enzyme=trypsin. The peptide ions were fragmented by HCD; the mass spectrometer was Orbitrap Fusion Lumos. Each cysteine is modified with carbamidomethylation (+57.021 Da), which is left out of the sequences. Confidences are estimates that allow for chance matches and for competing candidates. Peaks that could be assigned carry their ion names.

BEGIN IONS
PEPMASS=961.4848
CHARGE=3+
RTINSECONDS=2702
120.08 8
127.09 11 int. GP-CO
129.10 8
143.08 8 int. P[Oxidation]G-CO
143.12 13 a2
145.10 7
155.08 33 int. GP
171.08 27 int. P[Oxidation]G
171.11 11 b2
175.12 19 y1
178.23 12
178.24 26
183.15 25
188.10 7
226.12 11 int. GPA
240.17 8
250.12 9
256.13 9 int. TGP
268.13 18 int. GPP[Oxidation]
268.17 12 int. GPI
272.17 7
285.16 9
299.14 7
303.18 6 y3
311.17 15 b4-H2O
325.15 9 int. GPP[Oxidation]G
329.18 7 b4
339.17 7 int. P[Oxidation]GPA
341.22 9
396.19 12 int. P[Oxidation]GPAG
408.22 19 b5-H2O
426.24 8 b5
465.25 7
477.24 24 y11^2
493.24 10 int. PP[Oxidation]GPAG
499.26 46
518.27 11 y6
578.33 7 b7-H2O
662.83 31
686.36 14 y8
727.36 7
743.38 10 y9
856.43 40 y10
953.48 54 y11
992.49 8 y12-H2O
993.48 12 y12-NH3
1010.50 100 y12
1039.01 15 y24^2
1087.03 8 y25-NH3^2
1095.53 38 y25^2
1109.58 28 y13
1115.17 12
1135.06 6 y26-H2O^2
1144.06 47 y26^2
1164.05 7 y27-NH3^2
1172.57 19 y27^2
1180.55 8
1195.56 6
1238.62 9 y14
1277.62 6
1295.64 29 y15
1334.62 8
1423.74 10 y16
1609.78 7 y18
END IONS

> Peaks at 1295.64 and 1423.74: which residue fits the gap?
With a residue mass of 128.09, lysine (K) matches the gap of 128.10.

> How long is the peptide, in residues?
33 residues in total.

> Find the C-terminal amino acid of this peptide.
Arginine, symbol R.

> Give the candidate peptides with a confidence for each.
GLTGPIGPP[Oxidation]GPAGANGEKGEVGPP[Oxidation]GPAGSAGAR
Conf.: 90%

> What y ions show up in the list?
y1, y3, y6, y8, y9, y10, y11, y12, y13, y14, y15, y16, y18, y24, y25, y26 and y27.

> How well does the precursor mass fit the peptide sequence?
A theoretical m/z of 961.4846 puts the error at +0.3 ppm.

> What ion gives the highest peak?
m/z 1010.50 = y12; the last 12 residues (GPPGPAGSAGAR), charge 1+.

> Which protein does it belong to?
Collagen alpha-1(II) chain (COL2A1, P02458), residues 786 to 818.